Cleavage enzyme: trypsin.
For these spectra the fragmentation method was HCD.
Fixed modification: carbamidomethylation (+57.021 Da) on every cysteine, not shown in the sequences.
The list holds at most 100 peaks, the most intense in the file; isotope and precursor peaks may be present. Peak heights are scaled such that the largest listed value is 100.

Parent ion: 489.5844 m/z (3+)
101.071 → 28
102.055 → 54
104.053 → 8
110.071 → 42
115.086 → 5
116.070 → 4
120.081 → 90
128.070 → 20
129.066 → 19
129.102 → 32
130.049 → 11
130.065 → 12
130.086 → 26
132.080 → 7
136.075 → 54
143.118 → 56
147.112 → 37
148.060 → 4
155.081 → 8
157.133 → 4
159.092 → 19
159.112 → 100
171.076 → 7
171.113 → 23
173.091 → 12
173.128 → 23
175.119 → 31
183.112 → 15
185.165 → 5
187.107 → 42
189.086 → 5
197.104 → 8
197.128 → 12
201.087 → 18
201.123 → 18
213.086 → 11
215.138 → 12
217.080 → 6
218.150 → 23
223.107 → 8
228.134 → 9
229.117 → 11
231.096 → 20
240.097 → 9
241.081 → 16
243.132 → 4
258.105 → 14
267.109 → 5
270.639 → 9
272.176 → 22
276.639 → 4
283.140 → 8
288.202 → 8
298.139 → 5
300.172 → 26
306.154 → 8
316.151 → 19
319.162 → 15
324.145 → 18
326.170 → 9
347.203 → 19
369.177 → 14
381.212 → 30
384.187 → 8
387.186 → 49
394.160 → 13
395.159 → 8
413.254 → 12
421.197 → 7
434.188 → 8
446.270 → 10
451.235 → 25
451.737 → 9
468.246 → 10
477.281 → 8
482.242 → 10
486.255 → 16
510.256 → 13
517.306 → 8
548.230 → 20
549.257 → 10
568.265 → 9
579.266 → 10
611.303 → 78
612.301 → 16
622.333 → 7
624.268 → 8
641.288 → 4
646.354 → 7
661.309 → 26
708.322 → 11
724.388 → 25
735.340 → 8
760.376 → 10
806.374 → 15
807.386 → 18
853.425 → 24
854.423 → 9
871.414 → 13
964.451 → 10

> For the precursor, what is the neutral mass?
1465.731 Da, i.e. (m/z − 1.00728) × 3.

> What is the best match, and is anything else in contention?
SVEAVQEITEYAK
ID confidence: 99%
Other candidates: none

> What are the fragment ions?
a2 at 159.11, y5 at 611.30, imm. E at 102.06, imm. Y at 136.08, b4 at 387.19, b2 at 187.11, y1 at 147.11, y1-H2O at 129.10, y3 at 381.21, imm. Q at 101.07, y1-NH3 at 130.09, y6 at 724.39, y7 at 853.43, y2 at 218.15, b3 at 316.15, y2-NH3 at 201.12, y5 13C at 612.30, b5 at 486.26, b4-H2O at 369.18, y4 at 510.26, int TEY at 394.16, b5-H2O at 468.25, y8-H2O^2 at 482.24, y8-NH3 at 964.45, y7 13C at 854.42, y5^2 at 306.15, b3-H2O at 298.14

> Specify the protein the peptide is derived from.
Peroxisome proliferator-activated receptor gamma (PPARG, P37231), residues 317 to 329.